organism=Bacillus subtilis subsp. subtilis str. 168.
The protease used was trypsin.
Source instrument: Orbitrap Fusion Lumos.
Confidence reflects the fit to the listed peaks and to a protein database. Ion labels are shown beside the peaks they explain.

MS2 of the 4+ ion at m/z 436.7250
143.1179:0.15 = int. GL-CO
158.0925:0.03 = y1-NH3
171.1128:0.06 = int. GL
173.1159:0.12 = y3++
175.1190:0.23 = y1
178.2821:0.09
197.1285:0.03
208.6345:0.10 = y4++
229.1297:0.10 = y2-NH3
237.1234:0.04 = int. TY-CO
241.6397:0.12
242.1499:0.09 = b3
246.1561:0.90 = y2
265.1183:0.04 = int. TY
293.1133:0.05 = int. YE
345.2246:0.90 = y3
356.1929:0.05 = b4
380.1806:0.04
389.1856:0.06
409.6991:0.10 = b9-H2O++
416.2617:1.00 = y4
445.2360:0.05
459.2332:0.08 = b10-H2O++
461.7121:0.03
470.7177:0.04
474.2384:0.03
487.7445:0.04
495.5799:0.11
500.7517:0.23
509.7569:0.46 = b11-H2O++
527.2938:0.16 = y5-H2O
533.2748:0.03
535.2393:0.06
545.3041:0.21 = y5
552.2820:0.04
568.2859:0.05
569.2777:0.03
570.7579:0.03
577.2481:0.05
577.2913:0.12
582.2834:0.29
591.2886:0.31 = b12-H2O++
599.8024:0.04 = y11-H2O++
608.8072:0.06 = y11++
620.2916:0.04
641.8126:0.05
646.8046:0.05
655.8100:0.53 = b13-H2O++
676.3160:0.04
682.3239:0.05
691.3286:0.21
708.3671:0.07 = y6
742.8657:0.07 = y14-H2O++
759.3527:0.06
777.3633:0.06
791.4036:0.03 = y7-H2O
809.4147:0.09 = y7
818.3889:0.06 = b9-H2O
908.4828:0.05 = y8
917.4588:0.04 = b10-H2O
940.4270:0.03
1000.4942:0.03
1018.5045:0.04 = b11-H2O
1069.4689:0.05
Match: AGLNTANGHVTYEAVAR 99%
Modified residues: none
Elemental formula: C74H118N24O25
Calculated mass: 1742.8700 Da
Error: +0.5 ppm
Intensity explained: 74%
Protein match: Alanine dehydrogenase (ald, Q08352)
Location: 340-356
Measured neutral mass: 1742.871 Da